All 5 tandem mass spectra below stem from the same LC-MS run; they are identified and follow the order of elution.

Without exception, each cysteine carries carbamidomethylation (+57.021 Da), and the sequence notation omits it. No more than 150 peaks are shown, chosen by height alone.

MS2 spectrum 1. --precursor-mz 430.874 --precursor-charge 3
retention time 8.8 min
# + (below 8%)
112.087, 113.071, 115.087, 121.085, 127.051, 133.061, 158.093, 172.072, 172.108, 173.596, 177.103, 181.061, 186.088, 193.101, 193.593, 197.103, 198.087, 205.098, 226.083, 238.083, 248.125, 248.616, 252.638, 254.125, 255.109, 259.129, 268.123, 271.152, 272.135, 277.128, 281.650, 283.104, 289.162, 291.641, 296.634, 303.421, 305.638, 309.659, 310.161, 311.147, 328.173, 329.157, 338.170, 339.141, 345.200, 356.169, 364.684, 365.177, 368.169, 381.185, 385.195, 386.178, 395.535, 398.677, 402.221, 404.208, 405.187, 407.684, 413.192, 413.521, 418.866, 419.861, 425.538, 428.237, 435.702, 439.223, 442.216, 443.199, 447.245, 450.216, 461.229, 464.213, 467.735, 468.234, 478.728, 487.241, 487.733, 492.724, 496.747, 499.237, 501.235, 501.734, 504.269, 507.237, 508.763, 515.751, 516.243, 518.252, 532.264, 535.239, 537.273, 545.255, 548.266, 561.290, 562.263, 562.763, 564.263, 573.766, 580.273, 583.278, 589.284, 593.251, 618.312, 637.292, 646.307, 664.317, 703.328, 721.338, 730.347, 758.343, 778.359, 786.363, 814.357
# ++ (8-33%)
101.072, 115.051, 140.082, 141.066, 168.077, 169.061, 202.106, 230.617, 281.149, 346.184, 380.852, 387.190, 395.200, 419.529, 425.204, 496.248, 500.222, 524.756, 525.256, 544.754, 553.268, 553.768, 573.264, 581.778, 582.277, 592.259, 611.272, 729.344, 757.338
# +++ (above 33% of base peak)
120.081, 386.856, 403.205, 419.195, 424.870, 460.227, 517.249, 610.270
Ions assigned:
101.07	a(1)
112.09	immonium R-NH3
115.05	y(1)-H2O
120.08	immonium F
121.09	immonium F 13C
133.06	y(1)
158.09	a(2)
168.08	b(2)-H2O
169.06	b(2)-NH3
172.07	internal GGG
173.60	y(3)^2
177.10	internal GF-CO
186.09	b(2)
193.59	y(4)-NH3^2
202.11	y(4)^2
205.10	internal GF
226.08	b(3)-NH3
230.62	y(5)^2
248.13	b(6)-H2O^2
248.62	b(6)-NH3^2
259.13	y(6)^2
271.15	y(2)-H2O
272.14	y(2)-NH3
277.13	b(7)-NH3^2
283.10	b(4)-NH3
289.16	y(2)
305.64	b(8)-NH3^2
328.17	y(3)-H2O
329.16	y(3)-NH3
339.14	b(5)-H2O
346.18	y(3)
385.20	y(4)-H2O
386.18	y(4)-NH3
403.21	y(4)
404.21	y(4) 13C
407.68	b(10)-NH3^2
424.87	parent-H2O^3
425.20	parent-H2O^3 13C
425.54	parent-H2O^3 13C2
435.70	b(11)-H2O^2
443.20	y(5)-NH3
460.23	y(5)
461.23	y(5) 13C
464.21	b(12)-H2O^2
467.74	y(10)^2
468.23	y(10)^2 13C
487.73	y(11)-NH3^2
492.72	b(13)-H2O^2
496.25	y(11)^2
496.75	y(11)^2 13C
500.22	y(6)-NH3
516.24	y(12)-NH3^2
517.25	y(6)
518.25	y(6) 13C
524.76	y(12)^2
525.26	y(12)^2 13C
544.75	y(13)-NH3^2
545.26	y(13)-NH3^2 13C
553.27	y(13)^2
553.77	y(13)^2 13C
573.26	y(14)-NH3^2
573.77	y(14)-NH3^2 13C
581.78	y(14)^2
582.28	y(14)^2 13C
610.27	b(8)-NH3
611.27	b(8)-NH3 13C
664.32	y(7)
721.34	y(8)
757.34	b(9)-NH3
758.34	b(9)-NH3 13C
778.36	y(9)
814.36	b(10)-NH3
Match: QGGGGRGGFGGGGRN (prob. 0.99)
PTMs: none; Matched intensity: 69%

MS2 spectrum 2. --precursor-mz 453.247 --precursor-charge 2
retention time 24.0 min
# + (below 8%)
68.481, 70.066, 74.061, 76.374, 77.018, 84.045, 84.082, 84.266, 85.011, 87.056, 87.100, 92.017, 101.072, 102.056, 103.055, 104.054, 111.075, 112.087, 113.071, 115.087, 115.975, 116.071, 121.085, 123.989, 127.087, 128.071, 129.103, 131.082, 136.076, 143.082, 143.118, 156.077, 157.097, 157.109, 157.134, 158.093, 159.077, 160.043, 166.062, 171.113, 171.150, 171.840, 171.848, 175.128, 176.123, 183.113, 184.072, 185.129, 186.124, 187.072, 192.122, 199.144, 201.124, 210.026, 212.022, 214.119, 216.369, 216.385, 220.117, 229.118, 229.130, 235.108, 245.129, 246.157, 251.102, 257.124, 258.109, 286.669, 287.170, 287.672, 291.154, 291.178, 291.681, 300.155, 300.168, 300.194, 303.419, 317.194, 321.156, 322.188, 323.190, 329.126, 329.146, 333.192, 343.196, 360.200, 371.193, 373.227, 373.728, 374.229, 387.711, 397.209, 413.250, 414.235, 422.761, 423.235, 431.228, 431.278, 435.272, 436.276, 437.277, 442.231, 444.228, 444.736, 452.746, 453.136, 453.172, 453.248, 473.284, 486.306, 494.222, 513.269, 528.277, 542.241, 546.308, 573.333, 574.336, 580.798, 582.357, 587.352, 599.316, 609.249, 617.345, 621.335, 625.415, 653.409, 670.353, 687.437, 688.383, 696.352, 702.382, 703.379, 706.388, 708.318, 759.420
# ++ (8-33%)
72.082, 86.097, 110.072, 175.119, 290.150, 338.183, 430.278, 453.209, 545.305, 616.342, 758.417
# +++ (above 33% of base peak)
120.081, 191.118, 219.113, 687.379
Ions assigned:
86.10	immonium L/I
87.10	immonium L/I 13C
112.09	immonium R-NH3
115.09	internal AA-CO
120.08	immonium F
121.09	immonium F 13C
143.08	internal AA
157.11	y(1)-H2O
157.13	internal LA-CO
158.09	y(1)-NH3
159.08	internal AD-CO
175.12	y(1)
176.12	y(1) 13C
185.13	internal LA
187.07	internal AD
191.12	a(2)
192.12	a(2) 13C
201.12	internal DL-CO
214.12	internal AAA
219.11	b(2)
220.12	b(2) 13C
229.12	internal DL
229.13	y(2)-NH3
246.16	y(2)
258.11	internal AAD
290.15	b(3)
291.15	b(3) 13C
300.16	internal ADL
300.17	y(3)-NH3
317.19	y(3)
329.15	internal AAAD
371.19	internal AADL
413.25	y(4)-NH3
430.28	y(4)
431.28	y(4) 13C
444.74	parent-NH3^2
453.25	parent^2
528.28	y(5)-NH3
545.31	y(5)
546.31	y(5) 13C
599.32	y(6)-NH3
616.34	y(6)
617.35	y(6) 13C
670.35	y(7)-NH3
687.38	y(7)
688.38	y(7) 13C
758.42	y(8)
759.42	y(8) 13C
Match: FAAADLAAR (prob. 0.99)
PTMs: none; Matched intensity: 71%

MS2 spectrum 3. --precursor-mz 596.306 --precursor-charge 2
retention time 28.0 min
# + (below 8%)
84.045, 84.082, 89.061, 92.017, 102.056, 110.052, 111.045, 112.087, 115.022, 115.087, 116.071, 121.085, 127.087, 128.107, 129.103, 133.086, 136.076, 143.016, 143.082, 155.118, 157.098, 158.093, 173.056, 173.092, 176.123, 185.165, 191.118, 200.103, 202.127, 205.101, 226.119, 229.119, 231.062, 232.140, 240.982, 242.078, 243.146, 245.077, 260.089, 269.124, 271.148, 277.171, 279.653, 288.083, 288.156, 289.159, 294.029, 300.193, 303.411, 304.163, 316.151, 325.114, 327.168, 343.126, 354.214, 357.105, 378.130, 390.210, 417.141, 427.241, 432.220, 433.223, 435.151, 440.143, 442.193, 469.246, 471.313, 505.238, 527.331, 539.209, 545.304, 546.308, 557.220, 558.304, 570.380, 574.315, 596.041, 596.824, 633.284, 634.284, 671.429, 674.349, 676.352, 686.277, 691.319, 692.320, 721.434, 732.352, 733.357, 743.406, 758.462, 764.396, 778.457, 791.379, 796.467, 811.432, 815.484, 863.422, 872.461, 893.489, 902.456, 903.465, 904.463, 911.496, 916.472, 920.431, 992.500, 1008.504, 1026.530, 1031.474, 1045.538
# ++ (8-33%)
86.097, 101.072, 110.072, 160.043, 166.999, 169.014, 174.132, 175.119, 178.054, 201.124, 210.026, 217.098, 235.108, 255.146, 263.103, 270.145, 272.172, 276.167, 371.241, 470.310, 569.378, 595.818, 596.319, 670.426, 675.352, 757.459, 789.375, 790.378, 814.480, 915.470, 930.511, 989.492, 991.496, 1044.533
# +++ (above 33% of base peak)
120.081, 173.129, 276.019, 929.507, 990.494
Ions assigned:
112.09	immonium R-NH3
120.08	immonium F
121.09	immonium F 13C
158.09	y(1)-NH3
175.12	y(1)
176.12	y(1) 13C
235.11	a(2)
242.08	internal DGS-H2O
255.15	y(2)-NH3
260.09	internal DGS
263.10	b(2)
270.15	internal STV-H2O
271.15	internal STV-H2O 13C
272.17	y(2)
288.08	internal DDG
288.16	internal STV
289.16	internal STV 13C
300.19	internal TVV
354.21	y(3)-NH3
371.24	y(3)
378.13	b(3)
417.14	b(4)-H2O
435.15	b(4)
470.31	y(4)
471.31	y(4) 13C
569.38	y(5)
570.38	y(5) 13C
670.43	y(6)
671.43	y(6) 13C
757.46	y(7)
758.46	y(7) 13C
796.47	y(8)-H2O
814.48	y(8)
815.48	y(8) 13C
911.50	y(9)-H2O
920.43	b(9)
929.51	y(9)
930.51	y(9) 13C
1026.53	y(10)-H2O
1044.53	y(10)
1045.54	y(10) 13C
Match: FDDGSTVVVPR (prob. 0.99)
PTMs: none; Matched intensity: 40%

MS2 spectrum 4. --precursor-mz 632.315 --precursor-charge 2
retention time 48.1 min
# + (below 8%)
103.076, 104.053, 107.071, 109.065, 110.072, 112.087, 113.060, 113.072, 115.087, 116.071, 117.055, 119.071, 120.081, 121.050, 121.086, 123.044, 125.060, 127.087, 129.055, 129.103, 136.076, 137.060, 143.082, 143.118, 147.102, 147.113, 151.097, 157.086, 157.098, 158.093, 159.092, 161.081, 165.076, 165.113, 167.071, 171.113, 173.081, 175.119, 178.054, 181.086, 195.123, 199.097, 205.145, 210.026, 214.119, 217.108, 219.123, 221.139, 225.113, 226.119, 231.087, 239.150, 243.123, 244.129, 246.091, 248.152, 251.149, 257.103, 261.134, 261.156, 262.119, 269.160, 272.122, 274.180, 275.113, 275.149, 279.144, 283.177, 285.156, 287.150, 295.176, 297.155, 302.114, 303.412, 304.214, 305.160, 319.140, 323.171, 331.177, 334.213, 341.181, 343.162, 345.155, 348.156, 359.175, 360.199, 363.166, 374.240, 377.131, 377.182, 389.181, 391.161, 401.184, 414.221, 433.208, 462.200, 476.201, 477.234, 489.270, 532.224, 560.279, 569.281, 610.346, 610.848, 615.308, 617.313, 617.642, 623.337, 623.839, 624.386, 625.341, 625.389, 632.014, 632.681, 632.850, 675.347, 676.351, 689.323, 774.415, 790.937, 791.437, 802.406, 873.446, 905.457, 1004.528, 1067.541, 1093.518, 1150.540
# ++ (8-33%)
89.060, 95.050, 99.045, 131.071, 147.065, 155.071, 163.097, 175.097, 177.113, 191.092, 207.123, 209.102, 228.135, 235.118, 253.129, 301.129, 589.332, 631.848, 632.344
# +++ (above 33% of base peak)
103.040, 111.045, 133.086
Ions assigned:
104.05	immonium M
129.10	y(1)-H2O
143.12	a(2)
147.11	y(1)
159.09	immonium W
171.11	b(2)
228.14	b(3)
261.16	y(2)
359.18	b(4)
374.24	y(3)
489.27	y(4)
675.35	y(5)
676.35	y(5) 13C
774.42	y(6)
905.46	y(7)
1093.52	y(9)
1150.54	y(10)
Match: LGGMMVWDLNK (prob. 0.90)
PTMs: none; Matched intensity: 7%

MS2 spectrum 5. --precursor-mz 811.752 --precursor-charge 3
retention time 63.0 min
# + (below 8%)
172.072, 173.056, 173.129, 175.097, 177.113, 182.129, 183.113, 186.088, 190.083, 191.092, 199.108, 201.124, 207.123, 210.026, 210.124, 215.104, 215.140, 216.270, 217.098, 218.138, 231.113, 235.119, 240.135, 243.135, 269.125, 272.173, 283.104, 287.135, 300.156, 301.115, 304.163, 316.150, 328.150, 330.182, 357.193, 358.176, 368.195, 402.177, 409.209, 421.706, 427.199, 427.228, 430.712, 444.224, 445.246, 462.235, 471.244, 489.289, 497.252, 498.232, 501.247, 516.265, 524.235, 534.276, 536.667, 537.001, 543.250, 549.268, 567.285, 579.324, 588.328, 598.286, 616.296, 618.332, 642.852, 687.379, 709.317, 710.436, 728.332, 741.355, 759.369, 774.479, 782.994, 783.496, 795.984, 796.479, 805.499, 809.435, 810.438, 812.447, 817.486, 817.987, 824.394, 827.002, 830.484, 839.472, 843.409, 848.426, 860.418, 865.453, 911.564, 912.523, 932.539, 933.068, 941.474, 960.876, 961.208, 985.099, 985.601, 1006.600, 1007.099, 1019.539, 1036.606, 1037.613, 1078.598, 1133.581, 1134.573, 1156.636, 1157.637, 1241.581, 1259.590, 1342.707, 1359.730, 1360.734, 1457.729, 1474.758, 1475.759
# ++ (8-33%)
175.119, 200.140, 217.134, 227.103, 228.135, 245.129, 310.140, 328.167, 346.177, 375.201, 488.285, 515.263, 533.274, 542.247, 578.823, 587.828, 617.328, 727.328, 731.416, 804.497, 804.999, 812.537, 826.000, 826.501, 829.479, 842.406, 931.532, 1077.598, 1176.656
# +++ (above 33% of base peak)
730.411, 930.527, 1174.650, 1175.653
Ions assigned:
173.06	internal DG
173.13	internal TV-CO
175.12	y(1)
183.11	internal TV-H2O
186.09	internal GQ
199.11	internal PE-CO
200.14	a(2)
201.12	internal TV
210.12	b(2)-H2O
215.10	internal VD
215.14	internal LE-CO
217.13	internal PF-CO
218.14	internal PF-CO 13C
227.10	internal PE
228.14	b(2)
243.14	internal LE
245.13	internal PF
287.14	y(2)-NH3
301.12	internal DGQ
304.16	y(2)
310.14	internal PET-H2O
316.15	internal TVD
328.15	internal PET
328.17	internal PFT-H2O
346.18	internal PFT
357.19	b(3)-H2O
358.18	b(3)-NH3
375.20	b(3)
444.22	b(4)-H2O
445.25	internal PFTV
462.24	b(4)
488.29	y(4)
489.29	y(4) 13C
515.26	b(5)-H2O
516.27	b(5)-H2O 13C
533.27	b(5)
534.28	b(5) 13C
542.25	internal PETVD
543.25	internal PETVD 13C
578.82	y(10)-H2O^2
579.32	y(10)-H2O^2 13C
587.83	y(10)^2
588.33	y(10)^2 13C
617.33	y(5)
618.33	y(5) 13C
642.85	y(11)-H2O^2
730.41	y(6)
731.42	y(6) 13C
741.36	b(7)-H2O
759.37	b(7)
829.48	y(7)
830.48	y(7) 13C
842.41	b(8)-H2O
843.41	b(8)-H2O 13C
860.42	b(8)
912.52	y(8)-H2O
930.53	y(8)
931.53	y(8) 13C
932.54	y(8) 13C2
941.47	b(9)-H2O
1077.60	y(9)
1078.60	y(9) 13C
1156.64	y(10)-H2O
1157.64	y(10)-H2O 13C
1174.65	y(10)
1175.65	y(10) 13C
1176.66	y(10) 13C2
1241.58	b(12)-H2O
1259.59	b(12)
1342.71	y(12)-NH3
1359.73	y(12)
1360.73	y(12) 13C
1457.73	y(13)-NH3
1474.76	y(13)
1475.76	y(13) 13C
Match: QVFSAPETVDGQPFTVLELAER (prob. 0.99)
PTMs: none; Matched intensity: 69%

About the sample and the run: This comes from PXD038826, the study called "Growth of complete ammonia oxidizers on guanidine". Derived from Candidatus Nitrospira inopinata. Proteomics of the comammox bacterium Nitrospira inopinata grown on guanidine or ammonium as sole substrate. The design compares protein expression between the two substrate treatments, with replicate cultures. For digestion, trypsin was used. Acquisition details: instrument Q Exactive HF, fragmentation HCD.